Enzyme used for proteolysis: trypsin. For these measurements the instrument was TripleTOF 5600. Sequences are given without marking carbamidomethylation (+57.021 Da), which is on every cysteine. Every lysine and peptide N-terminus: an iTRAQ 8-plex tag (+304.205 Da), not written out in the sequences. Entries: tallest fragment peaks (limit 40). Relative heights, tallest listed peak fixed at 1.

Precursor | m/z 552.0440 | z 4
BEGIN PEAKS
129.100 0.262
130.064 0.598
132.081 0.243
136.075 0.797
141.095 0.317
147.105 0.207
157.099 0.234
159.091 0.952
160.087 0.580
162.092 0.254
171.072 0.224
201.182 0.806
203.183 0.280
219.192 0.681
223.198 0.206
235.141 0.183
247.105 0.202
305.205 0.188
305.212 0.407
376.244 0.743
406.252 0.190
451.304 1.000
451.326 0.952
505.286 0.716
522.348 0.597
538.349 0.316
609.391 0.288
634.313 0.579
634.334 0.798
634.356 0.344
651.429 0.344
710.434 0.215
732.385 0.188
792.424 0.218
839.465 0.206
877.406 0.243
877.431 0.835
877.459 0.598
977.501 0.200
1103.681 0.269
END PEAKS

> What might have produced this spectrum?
{"AEEWGVQYVETSAK": 0.99}

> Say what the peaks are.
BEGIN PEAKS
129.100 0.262 [unassigned]
130.064 0.598 [unassigned]
132.081 0.243 [unassigned]
136.075 0.797 [Imm-Y]
141.095 0.317 [unassigned]
147.105 0.207 [unassigned]
157.099 0.234 [unassigned]
159.091 0.952 [Imm-W]
160.087 0.580 [unassigned]
162.092 0.254 [unassigned]
171.072 0.224 [unassigned]
201.182 0.806 [unassigned]
203.183 0.280 [unassigned]
219.192 0.681 [unassigned]
223.198 0.206 [unassigned]
235.141 0.183 [unassigned]
247.105 0.202 [unassigned]
305.205 0.188 [unassigned]
305.212 0.407 [whole tag]
376.244 0.743 [b1]
406.252 0.190 [unassigned]
451.304 1.000 [unassigned]
451.326 0.952 [y1]
505.286 0.716 [b2]
522.348 0.597 [y2]
538.349 0.316 [unassigned]
609.391 0.288 [y3]
634.313 0.579 [unassigned]
634.334 0.798 [b3]
634.356 0.344 [unassigned]
651.429 0.344 [unassigned]
710.434 0.215 [y4]
732.385 0.188 [unassigned]
792.424 0.218 [unassigned]
839.465 0.206 [y5]
877.406 0.243 [unassigned]
877.431 0.835 [b5]
877.459 0.598 [unassigned]
977.501 0.200 [unassigned]
1103.681 0.269 [unassigned]
END PEAKS